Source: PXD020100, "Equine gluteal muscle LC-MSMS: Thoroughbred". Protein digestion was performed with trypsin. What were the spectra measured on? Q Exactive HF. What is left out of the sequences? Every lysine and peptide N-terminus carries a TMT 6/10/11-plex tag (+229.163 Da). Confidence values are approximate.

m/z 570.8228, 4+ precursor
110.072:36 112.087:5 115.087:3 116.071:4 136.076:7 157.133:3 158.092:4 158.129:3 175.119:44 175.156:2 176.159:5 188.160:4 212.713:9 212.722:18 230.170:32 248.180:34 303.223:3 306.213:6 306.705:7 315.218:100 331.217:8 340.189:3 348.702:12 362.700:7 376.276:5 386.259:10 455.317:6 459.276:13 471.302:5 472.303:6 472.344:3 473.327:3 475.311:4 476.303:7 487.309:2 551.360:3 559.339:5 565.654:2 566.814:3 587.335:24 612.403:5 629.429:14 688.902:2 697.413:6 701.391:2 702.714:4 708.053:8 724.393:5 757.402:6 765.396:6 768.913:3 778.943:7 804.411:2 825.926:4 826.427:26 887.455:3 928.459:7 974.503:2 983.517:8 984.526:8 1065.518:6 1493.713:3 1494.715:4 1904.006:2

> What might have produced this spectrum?
TQQHYYEKDPKR
P(correct): 99%

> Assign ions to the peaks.
315.218 y3++ | 175.119 y1 | 110.072 imm(H) | 230.170 intact tag | 826.427 b9++ | 587.335 b3 | 629.429 y3 | 459.276 b2 | 331.217 b1 | 136.076 imm(Y) | 362.700 b4++ | 306.705 y3-NH3++ | 778.943 y8++ | 455.317 internal PK | 765.396 internal YEKD | 697.413 y7++ | 724.393 b4 | 559.339 a3 | 612.403 y3-NH3 | 112.087 imm(R-NH3) | 158.092 y1-NH3 | 303.223 a1 | 551.360 y5++ | 768.913 b8++ | 887.455 b5 | 688.902 y7-NH3++ | 487.309 internal EK

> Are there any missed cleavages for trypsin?
2 (after K8 and K11).

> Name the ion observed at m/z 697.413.
The annotation at m/z 697.413 is y7++, which stands for the last 7 residues (YEKDPKR), charge 2+.

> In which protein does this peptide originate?
Glycogen phosphorylase, muscle form (PYGM, P00489, Oryctolagus cuniculus), residues 71 to 82; number of other genes with the same peptide: 1.